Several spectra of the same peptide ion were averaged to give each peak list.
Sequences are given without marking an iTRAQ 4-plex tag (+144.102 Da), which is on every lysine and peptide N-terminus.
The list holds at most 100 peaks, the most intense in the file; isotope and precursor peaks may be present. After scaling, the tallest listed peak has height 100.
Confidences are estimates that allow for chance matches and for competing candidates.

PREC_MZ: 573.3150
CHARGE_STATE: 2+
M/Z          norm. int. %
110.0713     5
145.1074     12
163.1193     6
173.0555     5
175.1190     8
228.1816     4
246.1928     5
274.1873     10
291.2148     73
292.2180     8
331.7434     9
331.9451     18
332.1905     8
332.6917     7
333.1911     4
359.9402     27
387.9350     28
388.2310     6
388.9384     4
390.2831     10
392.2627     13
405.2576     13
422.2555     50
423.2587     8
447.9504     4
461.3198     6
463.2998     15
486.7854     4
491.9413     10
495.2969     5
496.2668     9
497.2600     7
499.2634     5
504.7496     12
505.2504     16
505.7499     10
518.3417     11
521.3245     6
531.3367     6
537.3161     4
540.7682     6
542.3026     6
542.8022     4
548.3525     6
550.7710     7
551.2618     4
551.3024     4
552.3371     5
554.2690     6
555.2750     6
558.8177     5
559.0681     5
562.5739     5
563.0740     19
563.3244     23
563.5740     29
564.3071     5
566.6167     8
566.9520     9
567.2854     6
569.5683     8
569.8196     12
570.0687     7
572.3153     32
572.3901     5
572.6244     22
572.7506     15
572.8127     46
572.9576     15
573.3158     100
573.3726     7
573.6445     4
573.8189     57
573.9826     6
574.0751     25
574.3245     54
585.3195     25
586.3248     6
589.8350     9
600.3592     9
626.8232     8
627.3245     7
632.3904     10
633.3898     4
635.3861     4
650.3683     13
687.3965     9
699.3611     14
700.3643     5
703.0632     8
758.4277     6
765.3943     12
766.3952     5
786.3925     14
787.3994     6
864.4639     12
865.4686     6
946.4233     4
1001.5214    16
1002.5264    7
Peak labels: {"110.0713": "imm. H", "145.1074": "whole tag", "274.1873": "y1-NH3", "291.2148": "y1", "292.2180": "y1 13C", "422.2555": "y2", "423.2587": "y2 13C", "496.2668": "b3", "521.3245": "y3", "564.3071": "precursor-H2O++", "573.3158": "precursor++", "573.8189": "precursor++ 13C", "574.3245": "precursor++ 13C2", "650.3683": "y4", "765.3943": "y5", "766.3952": "y5 13C", "864.4639": "y6", "865.4686": "y6 13C"}
Peptide candidates:
#1 HVDEVMK	0.99
Mods: only the fixed ones; Formula: C44[13C]6H84N12[15N]2O14S; Monoisotopic mass: 1144.6154 Da; Share of listed intensity explained: 35%; Bond coverage: 6 of 6

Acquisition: organism=Plasmodium falciparum. Fragmentation was carried out by HCD.